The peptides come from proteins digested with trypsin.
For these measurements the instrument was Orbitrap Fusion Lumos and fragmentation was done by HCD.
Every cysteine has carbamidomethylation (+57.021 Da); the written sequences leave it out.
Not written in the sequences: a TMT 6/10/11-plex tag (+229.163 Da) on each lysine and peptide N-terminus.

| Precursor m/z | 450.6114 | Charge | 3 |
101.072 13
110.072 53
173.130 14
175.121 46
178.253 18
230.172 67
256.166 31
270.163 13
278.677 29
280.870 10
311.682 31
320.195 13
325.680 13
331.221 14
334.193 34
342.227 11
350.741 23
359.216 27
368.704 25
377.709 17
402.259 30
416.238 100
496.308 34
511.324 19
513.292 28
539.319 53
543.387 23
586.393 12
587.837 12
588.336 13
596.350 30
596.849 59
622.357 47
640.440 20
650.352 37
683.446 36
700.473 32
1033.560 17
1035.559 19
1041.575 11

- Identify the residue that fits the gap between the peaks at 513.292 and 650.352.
  A gap of 137.060 fits histidine (H), residue mass 137.059.

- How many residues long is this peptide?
  A total of 8 residues.

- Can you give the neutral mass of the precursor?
  Multiplying (m/z − 1.00728) by 3 gives a neutral mass of 1348.812 Da.

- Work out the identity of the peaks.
  175.121 = y1 +R, 700.473 = y4 +PAK, 350.741 = y4 2+, 496.308 = y7 2+ +GPH, 359.216 = b1 +E, 416.238 = b2 +G, 513.292 = b3 +P, 650.352 = b4 +H, 325.680 = b4 2+, 586.393 = y3-NH3, 683.446 = y4-NH3, 342.227 = y4-NH3 2+, 331.221 = a1, 622.357 = a4, 110.072 = imm(H), 230.172 = whole tag

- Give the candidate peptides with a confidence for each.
  1. EGPHPAKR (secure, 99%)

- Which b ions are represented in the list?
  b1, b2, b3 and b4.

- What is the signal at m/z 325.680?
  It is b4 2+ at m/z 325.680: the first 4 residues (EGPH), charge 2+.

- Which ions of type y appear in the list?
  y1, y4 and y7.